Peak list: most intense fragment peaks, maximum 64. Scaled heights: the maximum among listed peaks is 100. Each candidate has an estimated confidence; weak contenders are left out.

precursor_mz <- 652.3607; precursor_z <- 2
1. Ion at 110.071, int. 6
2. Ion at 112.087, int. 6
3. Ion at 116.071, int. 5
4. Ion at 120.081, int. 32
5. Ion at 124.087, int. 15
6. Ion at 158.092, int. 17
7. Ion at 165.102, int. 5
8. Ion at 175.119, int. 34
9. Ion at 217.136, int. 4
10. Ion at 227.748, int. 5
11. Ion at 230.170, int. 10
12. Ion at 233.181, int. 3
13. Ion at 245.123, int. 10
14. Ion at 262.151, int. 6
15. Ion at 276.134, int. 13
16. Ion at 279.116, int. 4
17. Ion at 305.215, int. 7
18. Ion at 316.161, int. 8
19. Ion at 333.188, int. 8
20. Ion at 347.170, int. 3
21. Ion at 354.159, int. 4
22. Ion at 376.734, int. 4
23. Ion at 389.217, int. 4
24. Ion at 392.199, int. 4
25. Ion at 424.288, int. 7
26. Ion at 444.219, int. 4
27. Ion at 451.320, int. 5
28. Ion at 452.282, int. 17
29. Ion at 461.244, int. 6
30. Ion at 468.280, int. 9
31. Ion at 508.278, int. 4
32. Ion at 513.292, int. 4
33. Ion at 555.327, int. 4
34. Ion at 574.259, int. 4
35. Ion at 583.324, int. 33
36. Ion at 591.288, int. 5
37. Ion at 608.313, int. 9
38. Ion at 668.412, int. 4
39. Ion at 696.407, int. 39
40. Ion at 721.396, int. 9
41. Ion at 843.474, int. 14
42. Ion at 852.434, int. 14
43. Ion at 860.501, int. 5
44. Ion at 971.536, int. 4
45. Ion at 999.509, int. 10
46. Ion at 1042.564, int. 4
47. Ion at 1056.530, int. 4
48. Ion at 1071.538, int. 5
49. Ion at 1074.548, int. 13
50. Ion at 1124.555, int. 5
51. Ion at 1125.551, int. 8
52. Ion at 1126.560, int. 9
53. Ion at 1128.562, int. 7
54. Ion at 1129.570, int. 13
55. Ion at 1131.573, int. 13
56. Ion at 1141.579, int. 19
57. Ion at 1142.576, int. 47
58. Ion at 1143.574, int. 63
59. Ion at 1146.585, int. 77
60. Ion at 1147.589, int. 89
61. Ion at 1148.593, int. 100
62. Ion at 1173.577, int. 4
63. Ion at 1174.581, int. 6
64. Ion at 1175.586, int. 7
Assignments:
m/z 175.119: y1 +R
m/z 262.151: y2 +S
m/z 333.188: y3 +A
m/z 461.244: y4 +Q
m/z 608.313: y5 +F
m/z 721.396: y6 +I
m/z 852.434: y7 +M
m/z 452.282: b1 +[TMTpro]-F
m/z 583.324: b2 +M
m/z 696.407: b3 +I
m/z 843.474: b4 +F
m/z 971.536: b5 +Q
m/z 1042.564: b6 +A
m/z 158.092: y1-NH3
m/z 245.123: y2-NH3
m/z 316.161: y3-NH3
m/z 444.219: y4-NH3
m/z 591.288: y5-NH3
m/z 424.288: a1
m/z 555.327: a2
m/z 668.412: a3
m/z 347.170: int FQA
m/z 389.217: int IFQ
m/z 392.199: int MIF
m/z 112.087: immonium R-NH3
m/z 120.081: immonium F
m/z 305.215: whole tag
Plausible peptides:
- [TMTpro]-FMIFQASR [99%]
Modifications: a TMTpro tag on the N-terminus
Elemental formula: C54[13C]7H95N13[15N]2O14S
Monoisotopic mass: 1302.7079 Da
Error: -0.8 ppm
Bonds covered: 7 of 7
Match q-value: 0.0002
Source protein: Retrotransposon Gag-like protein 6 (RTL6, Q6ICC9)
Protein's organism: Homo sapiens
Residues whose order the peaks leave open: none

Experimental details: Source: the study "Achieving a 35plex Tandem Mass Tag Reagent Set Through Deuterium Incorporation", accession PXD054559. This sample is of Homo sapiens origin. Sample conditions: material: cells. The proteins had been digested by trypsin. Fragmented using HCD.